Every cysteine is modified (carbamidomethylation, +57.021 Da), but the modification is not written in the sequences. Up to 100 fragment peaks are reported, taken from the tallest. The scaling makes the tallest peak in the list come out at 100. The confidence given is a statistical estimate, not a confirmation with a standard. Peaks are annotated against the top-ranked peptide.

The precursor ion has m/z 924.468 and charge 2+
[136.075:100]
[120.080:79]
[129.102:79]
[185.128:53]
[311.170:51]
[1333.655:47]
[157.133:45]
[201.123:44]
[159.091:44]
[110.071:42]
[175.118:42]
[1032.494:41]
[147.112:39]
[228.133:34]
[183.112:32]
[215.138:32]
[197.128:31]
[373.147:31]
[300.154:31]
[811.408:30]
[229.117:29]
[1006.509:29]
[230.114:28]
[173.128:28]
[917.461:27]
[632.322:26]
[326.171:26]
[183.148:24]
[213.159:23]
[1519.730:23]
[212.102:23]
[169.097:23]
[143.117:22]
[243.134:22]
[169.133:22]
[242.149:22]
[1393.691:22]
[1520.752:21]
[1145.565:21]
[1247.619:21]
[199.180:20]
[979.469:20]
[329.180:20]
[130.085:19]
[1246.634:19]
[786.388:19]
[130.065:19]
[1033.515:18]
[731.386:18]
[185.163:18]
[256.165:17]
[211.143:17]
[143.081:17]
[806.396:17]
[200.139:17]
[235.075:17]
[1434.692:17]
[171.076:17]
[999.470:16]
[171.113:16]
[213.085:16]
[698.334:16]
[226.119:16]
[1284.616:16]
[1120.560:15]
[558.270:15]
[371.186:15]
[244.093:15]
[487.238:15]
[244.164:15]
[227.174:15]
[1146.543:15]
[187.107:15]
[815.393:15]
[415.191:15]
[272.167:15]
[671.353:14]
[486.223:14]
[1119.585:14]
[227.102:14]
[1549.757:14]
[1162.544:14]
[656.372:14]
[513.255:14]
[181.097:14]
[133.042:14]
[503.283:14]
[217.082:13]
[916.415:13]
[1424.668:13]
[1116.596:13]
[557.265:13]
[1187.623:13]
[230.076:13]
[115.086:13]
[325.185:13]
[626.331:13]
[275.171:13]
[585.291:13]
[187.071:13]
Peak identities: 129.102 = y_1-H2O+; 130.085 = y_1-NH3+; 147.112 = y_1+; 159.091 = imm W; 173.128 = a_2+; 183.112 = b_2-H2O+; 201.123 = b_2+; 275.171 = y_2+; 311.170 = b_3-H2O+; 329.180 = b_3+; 503.283 = y_4+; 632.322 = y_5+; 731.386 = y_6+; 815.393 = y_13-H2O++; 917.461 = y_7+; 1032.494 = y_8+; 1145.565 = y_9+; 1246.634 = y_10+; 1333.655 = y_11+; 1519.730 = y_12+
Hits: {"VTQWSTLDWVEEVQK": "99%"}
Chemical formula: C84H126N20O27
Theoretical neutral mass: 1846.9101 Da
Explained intensity: 27%
Backbone bonds with an ion: 12 of 14
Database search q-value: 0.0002
Observed mass: 1846.921 Da

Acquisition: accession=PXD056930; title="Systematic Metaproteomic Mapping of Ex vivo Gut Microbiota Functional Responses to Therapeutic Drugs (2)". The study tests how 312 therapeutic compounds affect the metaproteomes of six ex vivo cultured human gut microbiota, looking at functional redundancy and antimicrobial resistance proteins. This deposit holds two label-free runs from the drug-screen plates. Experimental condition: organism: human gut metagenome; material: feces (ex vivo cultured gut microbiota). Proteolytic enzyme: trypsin. Precursors were fragmented using HCD; instrument: Orbitrap Exploris 480.